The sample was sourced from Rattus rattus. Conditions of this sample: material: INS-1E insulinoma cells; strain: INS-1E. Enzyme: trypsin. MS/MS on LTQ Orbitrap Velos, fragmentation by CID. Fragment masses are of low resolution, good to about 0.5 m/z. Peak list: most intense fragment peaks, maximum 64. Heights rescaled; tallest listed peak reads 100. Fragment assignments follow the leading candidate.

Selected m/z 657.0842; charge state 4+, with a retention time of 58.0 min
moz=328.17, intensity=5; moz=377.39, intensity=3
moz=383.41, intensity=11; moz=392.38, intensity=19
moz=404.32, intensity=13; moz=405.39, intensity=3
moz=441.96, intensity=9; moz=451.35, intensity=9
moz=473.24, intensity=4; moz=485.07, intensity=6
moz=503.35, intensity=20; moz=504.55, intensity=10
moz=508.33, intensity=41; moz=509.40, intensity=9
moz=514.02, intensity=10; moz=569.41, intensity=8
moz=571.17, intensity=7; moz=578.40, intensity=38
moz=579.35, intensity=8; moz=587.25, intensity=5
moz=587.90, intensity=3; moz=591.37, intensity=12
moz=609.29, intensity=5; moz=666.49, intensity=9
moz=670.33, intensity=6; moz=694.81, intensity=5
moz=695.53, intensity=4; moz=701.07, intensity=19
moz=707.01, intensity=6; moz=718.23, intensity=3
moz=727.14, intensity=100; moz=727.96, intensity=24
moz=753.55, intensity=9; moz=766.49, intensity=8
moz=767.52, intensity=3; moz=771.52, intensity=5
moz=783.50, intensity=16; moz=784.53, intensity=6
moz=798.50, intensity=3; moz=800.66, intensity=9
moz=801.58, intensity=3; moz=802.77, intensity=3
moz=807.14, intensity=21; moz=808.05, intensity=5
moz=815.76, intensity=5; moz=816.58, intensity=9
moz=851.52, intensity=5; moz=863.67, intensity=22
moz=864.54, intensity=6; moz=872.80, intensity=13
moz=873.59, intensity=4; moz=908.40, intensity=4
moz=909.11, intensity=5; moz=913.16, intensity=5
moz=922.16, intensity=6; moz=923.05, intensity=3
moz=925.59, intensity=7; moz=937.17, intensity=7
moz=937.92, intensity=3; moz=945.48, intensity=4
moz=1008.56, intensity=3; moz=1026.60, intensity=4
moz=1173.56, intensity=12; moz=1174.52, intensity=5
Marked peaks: y3²⁺ = 328.17, y4²⁺ = 392.38, b1 = 404.32, b1+i = 405.39, y5²⁺ = 441.96, y1 = 451.35, b2 = 503.35, y2 = 508.33, y2+i = 509.40, b7²⁺ = 514.02, b3 = 666.49, y10²⁺ = 727.14, b4 = 753.55, y4-NH3 = 766.49, y4-NH3+i = 767.52, y4 = 783.50, y4+i = 784.53, y11²⁺ = 800.66, b12-H2O²⁺ = 807.14, b13-H2O²⁺ = 863.67, b13²⁺ = 872.80, b14²⁺ = 922.16, b6 = 925.59, y14²⁺ = 937.17, b7-H2O = 1008.56, b7 = 1026.60, b8 = 1173.56, b8+i = 1174.52
Candidates:
1. [iTRAQ8plex]-VVYSGDTM[Oxidation]PC[Carbamidomethyl]EALVQM[Oxidation]GK[iTRAQ8plex] | confident
PTMs: an iTRAQ 8-plex tag on the N-terminus, oxidation on M8, carbamidomethylation on C10, oxidation on M16 and an iTRAQ 8-plex tag on K18
Molecular formula: C98[13C]14H185N27[15N]2O36S3
Precursor mass error: -1.2 ppm
Intensity explained: 60%
Cleavages seen: 12 of 17
Observed mass: 2624.308 Da